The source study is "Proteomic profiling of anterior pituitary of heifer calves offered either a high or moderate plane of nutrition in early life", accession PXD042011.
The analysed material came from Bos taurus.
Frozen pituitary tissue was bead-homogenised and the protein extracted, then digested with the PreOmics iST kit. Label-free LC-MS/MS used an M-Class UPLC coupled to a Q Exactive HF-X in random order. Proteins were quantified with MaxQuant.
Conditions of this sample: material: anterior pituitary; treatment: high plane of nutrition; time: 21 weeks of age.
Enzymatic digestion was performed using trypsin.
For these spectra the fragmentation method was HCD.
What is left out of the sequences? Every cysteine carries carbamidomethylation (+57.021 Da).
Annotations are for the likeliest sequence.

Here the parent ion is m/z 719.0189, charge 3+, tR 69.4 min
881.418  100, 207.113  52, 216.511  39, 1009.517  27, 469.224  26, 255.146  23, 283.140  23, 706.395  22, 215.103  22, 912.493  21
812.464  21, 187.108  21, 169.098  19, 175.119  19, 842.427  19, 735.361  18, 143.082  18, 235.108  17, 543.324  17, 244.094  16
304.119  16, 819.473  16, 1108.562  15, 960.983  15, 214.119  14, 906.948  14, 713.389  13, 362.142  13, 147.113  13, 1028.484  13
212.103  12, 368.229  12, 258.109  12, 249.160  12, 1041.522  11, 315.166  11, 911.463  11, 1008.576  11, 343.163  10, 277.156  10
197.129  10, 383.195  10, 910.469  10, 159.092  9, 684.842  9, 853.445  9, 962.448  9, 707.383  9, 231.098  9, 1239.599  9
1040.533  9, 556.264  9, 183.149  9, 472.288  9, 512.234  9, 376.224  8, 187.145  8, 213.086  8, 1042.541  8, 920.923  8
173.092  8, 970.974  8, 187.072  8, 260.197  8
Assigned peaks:
175.119,y1 +R
469.224,y3 +YM
881.418,y7
1009.517,y8 +K
684.842,y11++ +EMV
735.361,y12++ +T
842.427,y14++ +TL
906.948,y15++ +E
970.974,y16++ +Q
1028.484,y17++ +D
215.103,b2 +VD
343.163,b3 +Q
187.108,a2
315.166,a3
Sequences that fit:
* VDQETLTEMVKPSIDYMR: almost certain
Mods: none | Chemical formula: C92H151N23O32S2 | Share of listed intensity explained: 32% | Cleavages seen: 10 of 17 | Taxon: Bos taurus | Observed mass: 2154.035 Da